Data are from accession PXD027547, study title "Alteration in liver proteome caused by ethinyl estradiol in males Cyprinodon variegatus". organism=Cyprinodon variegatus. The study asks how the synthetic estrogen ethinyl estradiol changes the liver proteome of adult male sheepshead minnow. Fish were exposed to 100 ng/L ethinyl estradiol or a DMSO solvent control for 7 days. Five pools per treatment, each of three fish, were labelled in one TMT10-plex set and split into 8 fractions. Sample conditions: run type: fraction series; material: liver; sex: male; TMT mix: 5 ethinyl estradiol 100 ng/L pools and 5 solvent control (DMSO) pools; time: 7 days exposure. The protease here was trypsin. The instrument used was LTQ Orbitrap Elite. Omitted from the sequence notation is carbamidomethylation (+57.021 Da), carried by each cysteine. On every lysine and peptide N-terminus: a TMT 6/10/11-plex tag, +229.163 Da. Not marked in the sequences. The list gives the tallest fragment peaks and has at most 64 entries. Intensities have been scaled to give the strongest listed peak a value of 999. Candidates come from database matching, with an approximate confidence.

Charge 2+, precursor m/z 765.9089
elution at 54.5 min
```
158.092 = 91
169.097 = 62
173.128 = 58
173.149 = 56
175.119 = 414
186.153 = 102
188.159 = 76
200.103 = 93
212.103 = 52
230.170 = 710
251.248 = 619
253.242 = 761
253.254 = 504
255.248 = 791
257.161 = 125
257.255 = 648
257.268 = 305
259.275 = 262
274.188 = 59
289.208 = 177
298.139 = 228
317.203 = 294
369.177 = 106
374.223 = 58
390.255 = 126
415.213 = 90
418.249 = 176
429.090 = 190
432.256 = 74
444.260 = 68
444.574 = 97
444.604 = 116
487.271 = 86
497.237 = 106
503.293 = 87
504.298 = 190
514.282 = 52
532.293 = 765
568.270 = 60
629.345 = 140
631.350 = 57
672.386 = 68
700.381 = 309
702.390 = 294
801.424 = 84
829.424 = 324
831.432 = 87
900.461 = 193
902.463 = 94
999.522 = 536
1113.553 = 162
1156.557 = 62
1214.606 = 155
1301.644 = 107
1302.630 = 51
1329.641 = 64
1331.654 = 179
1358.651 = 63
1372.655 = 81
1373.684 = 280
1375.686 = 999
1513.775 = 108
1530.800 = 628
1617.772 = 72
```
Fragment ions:
175.119  y1 +R
274.188  y2 +V
432.256  y4 +GT
503.293  y5 +A
631.350  y6 +Q
702.390  y7 +A
831.432  y8 +E
902.463  y9 +A
999.522  y10 +P
1113.553  y11 +N
1214.606  y12 +T
317.203  b1 +S
418.249  b2 +T
532.293  b3 +N
629.345  b4 +P
700.381  b5 +A
829.424  b6 +E
900.461  b7 +A
158.092  y1-NH3
257.161  y2-NH3
514.282  b3-H2O
289.208  a1
390.255  a2
504.298  a3
672.386  a5
801.424  a6
1530.800  prec
298.139  internal PAE
369.177  internal PAEA
497.237  internal PAEAQ
568.270  internal PAEAQA
230.170  intact tag
Candidate peptides:
1) STNPAEAQAGTVR (firm, 99%)
PTMs: only the fixed ones | Formula: C60[13C]4H108N19[15N]O23 | Error: +2.1 ppm | Matched intensity: 49% | Bond coverage: 11 of 12 | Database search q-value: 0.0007 | Cleavage: one end was not made by the enzyme | Order taken from the database: G10-T11